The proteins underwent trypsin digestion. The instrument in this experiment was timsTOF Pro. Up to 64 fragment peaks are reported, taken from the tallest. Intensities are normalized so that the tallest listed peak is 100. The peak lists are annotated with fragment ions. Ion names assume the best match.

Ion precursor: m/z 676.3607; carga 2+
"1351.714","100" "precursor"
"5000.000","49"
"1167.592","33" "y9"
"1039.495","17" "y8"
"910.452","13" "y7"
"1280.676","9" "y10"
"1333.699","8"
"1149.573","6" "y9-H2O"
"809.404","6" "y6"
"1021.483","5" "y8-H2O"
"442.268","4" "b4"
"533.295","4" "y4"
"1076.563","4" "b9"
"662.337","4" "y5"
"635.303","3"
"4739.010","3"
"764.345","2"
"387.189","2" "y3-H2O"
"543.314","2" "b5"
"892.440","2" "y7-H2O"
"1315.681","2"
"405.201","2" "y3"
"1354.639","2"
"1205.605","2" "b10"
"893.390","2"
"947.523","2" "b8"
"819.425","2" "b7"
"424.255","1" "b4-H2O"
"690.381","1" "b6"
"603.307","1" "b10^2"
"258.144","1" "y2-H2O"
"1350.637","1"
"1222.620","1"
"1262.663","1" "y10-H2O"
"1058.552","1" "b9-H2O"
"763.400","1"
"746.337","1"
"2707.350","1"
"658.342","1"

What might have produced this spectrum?
ALKETFEKEEK
Match confidence: 99%
Lower-ranked matches: none close

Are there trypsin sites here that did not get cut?
Yes; the enzyme missed 2, after K3 and K8.